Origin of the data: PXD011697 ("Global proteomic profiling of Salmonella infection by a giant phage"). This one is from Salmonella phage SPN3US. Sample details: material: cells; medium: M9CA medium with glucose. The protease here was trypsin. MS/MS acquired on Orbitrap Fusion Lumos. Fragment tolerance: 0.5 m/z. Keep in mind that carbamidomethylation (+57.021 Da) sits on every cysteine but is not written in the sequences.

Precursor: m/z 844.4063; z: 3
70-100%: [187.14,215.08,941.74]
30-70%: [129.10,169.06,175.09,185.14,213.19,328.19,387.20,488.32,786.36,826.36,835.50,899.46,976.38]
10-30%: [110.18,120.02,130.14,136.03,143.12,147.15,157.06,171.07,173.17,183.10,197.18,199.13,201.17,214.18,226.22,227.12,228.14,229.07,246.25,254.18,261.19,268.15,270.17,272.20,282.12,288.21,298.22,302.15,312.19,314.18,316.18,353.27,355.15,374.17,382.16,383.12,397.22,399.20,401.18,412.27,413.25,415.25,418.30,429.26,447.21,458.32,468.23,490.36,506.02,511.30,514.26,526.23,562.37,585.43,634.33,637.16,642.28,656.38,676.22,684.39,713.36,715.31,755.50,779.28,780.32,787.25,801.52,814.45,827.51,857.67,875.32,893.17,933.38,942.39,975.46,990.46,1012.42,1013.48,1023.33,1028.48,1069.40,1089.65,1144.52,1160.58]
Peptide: TLIASYPAIADNMTGHCNITPDR (high, 99%)
Theoretical neutral mass: 2530.1944 Da | Mass error: +1.0 ppm | Explained intensity: 29% | Neutral mass: 2530.197 Da | Order not shown by the fragments: T1-L2, S5-Y6, P7-I9, A10-T14, N18-I19, P21-D22
Ions assigned:
175.09 → y1
387.20 → y3
488.32 → y4
715.31 → y6
875.32 → y7
1012.42 → y8
1069.40 → y9
801.52 → y14^2
941.74 → y17^2
215.08 → b2
328.19 → b3
399.20 → b4
157.06 → y1-H2O
468.23 → b5-H2O
187.14 → a2
110.18 → immonium H
136.03 → immonium Y
1013.48 → y8+i